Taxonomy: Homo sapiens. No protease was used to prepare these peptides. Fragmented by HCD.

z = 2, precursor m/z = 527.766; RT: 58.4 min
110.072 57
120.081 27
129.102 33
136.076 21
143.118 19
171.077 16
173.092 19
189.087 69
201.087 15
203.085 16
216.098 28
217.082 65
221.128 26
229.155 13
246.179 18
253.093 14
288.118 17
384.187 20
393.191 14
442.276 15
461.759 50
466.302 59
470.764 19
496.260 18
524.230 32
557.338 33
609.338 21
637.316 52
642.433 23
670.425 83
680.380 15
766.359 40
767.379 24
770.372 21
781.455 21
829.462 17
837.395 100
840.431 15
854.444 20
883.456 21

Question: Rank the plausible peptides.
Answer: EASSALFMAK (confidence 99%)

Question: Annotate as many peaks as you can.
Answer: F immonium = 120.081, y1-H2O = 129.102, a2 = 173.092, b2 = 201.087, b3 = 288.118, y4 = 496.260, y5 = 609.338, y6 = 680.380, y8 = 854.444
Probably co-isolated: SEAELMRSM (2+), giving b2 = 217.082, y3 = 393.191, y4 = 524.230, y5 = 637.316, y6 = 766.359, y7 = 837.395